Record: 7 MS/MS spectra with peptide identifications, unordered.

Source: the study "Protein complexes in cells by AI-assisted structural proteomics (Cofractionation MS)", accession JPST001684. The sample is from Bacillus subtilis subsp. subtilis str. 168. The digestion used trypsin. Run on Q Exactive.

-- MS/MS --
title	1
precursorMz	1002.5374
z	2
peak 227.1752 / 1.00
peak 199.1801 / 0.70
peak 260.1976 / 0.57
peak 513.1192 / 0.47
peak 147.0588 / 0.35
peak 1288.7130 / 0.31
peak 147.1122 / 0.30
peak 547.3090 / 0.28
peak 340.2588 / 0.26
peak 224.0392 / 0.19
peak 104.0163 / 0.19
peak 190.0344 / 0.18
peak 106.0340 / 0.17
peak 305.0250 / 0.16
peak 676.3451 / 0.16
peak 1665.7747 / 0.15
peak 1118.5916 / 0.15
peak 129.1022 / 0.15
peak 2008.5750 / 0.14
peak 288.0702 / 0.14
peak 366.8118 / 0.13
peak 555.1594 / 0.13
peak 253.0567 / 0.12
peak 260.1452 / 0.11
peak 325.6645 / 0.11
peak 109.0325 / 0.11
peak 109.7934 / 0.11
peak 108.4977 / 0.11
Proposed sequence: LLLC[+71.0371]SDGLTNKVEGTELK, probability 90%
Ions assigned: y1-H2O = 129.1022, y1 = 147.1122, a2 = 199.1801, b2 = 227.1752, y2 = 260.1976, b3 = 340.2588, y5 = 547.3090, y6 = 676.3451, y10 = 1118.5916, y12 = 1288.7130

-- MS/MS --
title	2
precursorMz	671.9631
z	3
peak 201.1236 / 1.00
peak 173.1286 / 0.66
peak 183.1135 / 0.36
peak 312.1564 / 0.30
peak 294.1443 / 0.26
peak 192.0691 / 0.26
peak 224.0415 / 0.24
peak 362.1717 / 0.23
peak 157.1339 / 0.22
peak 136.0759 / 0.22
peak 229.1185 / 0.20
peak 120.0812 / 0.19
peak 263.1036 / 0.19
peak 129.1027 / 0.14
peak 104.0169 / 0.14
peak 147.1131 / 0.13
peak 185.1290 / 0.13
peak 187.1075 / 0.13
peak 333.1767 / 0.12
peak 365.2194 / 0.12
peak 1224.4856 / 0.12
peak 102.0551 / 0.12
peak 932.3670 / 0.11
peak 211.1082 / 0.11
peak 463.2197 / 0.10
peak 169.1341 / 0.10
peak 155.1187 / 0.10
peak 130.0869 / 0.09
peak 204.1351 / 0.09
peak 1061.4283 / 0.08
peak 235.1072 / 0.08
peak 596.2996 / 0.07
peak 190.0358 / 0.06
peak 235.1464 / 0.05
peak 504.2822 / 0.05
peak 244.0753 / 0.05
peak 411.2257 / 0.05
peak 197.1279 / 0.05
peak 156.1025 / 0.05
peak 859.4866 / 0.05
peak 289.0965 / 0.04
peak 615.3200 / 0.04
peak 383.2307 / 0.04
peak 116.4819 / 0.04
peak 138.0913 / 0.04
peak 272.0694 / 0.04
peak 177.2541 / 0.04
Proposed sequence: EVTVFDVYEGEHM(ox)EEGK, probability 90%
Ions assigned: a1 = 102.0551, F immonium = 120.0812, y1-H2O = 129.1027, y1-NH3 = 130.0869, Y immonium = 136.0759, y1 = 147.1131, y2-NH3 = 187.1075, a2 = 201.1236, y2 = 204.1351, b2-H2O = 211.1082, b2 = 229.1185, internal FD-CO = 235.1072, internal FD = 263.1036, b3-H2O = 312.1564, y3 = 333.1767, internal VFD = 362.1717, b4-H2O = 411.2257, internal TVFD = 463.2197, y8 = 932.3670, y9 = 1061.4283, y10 = 1224.4856

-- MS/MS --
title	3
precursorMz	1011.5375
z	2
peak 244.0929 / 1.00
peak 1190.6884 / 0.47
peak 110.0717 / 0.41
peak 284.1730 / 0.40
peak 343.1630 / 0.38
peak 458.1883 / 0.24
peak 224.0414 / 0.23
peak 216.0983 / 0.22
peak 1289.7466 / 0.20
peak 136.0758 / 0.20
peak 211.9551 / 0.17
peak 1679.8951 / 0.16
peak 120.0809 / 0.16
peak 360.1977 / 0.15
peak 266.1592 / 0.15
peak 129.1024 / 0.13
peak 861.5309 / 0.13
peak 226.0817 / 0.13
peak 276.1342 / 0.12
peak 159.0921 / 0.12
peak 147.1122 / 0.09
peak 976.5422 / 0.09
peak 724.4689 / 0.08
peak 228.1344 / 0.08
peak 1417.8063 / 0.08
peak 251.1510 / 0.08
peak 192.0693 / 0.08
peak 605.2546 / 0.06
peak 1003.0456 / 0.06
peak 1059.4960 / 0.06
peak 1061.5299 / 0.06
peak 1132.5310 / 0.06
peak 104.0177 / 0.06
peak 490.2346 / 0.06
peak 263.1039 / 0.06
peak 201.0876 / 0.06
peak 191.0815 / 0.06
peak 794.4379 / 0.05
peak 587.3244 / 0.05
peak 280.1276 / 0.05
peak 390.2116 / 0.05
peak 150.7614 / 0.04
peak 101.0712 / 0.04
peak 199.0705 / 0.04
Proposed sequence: NEVDFQVTIDHLTLLHK, probability 99%
Ions assigned: Q immonium = 101.0712, H immonium = 110.0717, F immonium = 120.0809, y1-H2O = 129.1024, y1 = 147.1122, a2 = 216.0983, b2-H2O = 226.0817, internal QV = 228.1344, b2 = 244.0929, internal HL = 251.1510, internal DF = 263.1039, y2-H2O = 266.1592, internal FQ = 276.1342, y2 = 284.1730, b3 = 343.1630, b4 = 458.1883, y10-NH3²⁺ = 587.3244, b5 = 605.2546, y6 = 724.4689, y7 = 861.5309, y8 = 976.5422, y10 = 1190.6884, y11 = 1289.7466, y12 = 1417.8063, y14 = 1679.8951

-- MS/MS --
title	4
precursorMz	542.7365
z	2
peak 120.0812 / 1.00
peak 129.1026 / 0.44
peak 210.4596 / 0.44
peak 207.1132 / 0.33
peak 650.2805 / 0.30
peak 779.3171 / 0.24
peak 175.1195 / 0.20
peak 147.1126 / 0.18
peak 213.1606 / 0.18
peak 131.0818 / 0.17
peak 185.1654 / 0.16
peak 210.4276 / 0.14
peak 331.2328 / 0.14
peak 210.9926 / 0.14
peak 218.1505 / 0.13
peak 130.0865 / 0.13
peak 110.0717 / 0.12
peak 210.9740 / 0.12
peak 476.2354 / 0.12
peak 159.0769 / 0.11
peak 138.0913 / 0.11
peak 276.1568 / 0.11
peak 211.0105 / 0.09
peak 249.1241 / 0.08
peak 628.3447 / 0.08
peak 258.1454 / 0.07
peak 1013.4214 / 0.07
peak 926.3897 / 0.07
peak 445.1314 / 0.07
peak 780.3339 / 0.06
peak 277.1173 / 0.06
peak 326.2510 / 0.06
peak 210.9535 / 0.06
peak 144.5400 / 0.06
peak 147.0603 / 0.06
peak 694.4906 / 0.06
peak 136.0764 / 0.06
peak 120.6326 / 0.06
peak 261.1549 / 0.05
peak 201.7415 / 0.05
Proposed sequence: ASFEC[+71.0371]AEEK, probability 90%
Ions assigned: F immonium = 120.0812, y1-H2O = 129.1026, y1-NH3 = 130.0865, a2 = 131.0818, y1 = 147.1126, b2 = 159.0769, internal FE-CO = 249.1241, y2-H2O = 258.1454, y2 = 276.1568, internal FE = 277.1173, y4 = 476.2354, y5 = 650.2805, y6 = 779.3171, y7 = 926.3897, y8 = 1013.4214

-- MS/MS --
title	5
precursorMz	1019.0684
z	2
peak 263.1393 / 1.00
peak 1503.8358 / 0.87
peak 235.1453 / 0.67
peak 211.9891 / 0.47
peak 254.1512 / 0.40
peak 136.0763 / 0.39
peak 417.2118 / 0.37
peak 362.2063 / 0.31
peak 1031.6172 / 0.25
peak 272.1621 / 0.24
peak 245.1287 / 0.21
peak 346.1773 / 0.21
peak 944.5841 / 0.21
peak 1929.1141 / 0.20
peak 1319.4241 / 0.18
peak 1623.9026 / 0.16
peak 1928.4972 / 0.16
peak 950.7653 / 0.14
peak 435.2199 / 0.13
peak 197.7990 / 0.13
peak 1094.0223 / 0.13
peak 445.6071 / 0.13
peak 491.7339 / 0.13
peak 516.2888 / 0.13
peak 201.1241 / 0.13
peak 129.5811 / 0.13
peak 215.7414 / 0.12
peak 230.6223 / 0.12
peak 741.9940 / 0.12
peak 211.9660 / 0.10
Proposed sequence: VYVTAPFEVSGTAALTGLIK, probability 90%
Ions assigned: Y immonium = 136.0763, internal VT = 201.1241, a2 = 235.1453, b2-H2O = 245.1287, internal VTA-H2O = 254.1512, b2 = 263.1393, internal VTA = 272.1621, b3 = 362.2063, internal TAPF = 417.2118, b5-H2O = 516.2888, y10 = 944.5841, y11 = 1031.6172, y15 = 1503.8358

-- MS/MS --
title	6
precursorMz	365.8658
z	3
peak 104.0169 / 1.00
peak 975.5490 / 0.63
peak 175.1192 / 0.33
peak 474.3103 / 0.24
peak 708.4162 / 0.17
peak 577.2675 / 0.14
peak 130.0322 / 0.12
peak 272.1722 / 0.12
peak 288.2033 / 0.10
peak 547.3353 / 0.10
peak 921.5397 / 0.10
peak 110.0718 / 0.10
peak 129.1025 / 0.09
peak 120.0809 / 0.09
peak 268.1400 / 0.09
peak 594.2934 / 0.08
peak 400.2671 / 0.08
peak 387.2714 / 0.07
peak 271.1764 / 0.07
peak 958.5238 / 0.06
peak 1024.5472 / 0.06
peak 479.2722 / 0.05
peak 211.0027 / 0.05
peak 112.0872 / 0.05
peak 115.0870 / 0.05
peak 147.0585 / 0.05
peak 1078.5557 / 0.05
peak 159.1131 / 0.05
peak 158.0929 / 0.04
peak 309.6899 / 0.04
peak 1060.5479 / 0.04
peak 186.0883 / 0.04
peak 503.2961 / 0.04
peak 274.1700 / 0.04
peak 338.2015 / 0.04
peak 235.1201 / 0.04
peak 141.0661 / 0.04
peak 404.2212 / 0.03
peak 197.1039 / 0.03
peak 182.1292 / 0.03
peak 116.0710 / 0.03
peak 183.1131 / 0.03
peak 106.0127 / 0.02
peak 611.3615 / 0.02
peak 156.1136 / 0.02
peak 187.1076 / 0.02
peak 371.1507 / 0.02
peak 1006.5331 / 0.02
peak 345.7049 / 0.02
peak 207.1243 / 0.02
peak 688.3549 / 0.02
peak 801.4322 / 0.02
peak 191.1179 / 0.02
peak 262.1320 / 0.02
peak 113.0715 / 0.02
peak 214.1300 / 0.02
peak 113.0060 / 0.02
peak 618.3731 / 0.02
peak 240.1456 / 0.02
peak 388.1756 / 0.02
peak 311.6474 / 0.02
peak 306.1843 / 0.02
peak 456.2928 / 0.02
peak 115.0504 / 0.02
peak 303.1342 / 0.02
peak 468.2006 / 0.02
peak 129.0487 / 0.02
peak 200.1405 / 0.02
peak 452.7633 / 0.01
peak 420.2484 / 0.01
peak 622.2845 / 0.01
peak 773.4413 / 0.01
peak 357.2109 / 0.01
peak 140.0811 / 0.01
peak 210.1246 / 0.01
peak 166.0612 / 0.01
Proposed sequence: C[+71.0371]GRPHSVIR, probability 90%
Ions assigned: H immonium = 110.0718, R-NH3 immonium = 112.0872, a1 = 147.0585, y1-NH3 = 158.0929, y1 = 175.1192, y2-NH3 = 271.1764, y2 = 288.2033, b5-NH3²⁺ = 303.1342, y5²⁺ = 306.1843, b5²⁺ = 311.6474, y6-H2O²⁺ = 345.7049, b3-NH3 = 371.1507, y3 = 387.2714, b3 = 388.1756, y8-NH3²⁺ = 452.7633, y4-H2O = 456.2928, b4-NH3 = 468.2006, a5 = 594.2934, y5 = 611.3615, b5 = 622.2845, y6 = 708.4162, y8 = 921.5397

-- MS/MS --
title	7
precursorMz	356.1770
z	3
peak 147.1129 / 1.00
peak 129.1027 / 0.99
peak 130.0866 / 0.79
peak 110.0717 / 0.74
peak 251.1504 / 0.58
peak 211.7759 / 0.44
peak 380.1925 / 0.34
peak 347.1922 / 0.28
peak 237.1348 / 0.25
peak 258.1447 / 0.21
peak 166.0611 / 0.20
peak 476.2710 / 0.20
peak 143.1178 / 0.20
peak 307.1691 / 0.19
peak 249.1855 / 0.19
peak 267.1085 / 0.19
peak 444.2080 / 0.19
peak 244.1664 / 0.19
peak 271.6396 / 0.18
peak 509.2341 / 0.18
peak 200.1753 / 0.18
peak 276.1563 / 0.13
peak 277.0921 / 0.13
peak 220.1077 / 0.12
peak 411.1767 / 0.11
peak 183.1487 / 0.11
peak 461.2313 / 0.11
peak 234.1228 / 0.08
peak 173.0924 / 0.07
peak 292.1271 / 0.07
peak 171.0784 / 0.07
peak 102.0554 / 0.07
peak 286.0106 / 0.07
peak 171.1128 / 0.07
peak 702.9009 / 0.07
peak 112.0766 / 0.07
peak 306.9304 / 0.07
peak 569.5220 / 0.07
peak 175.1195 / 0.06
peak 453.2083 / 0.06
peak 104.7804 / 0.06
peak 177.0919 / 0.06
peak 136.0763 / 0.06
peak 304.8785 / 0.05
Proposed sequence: IHEEPNAEK, probability 99%
Ions assigned: E immonium = 102.0554, H immonium = 110.0717, y1-H2O = 129.1027, y1-NH3 = 130.0866, y1 = 147.1129, b2 = 251.1504, y2-H2O = 258.1447, internal HE = 267.1085, y2 = 276.1563, y3 = 347.1922, b3 = 380.1925, y4-NH3 = 444.2080, y4 = 461.2313, b4 = 509.2341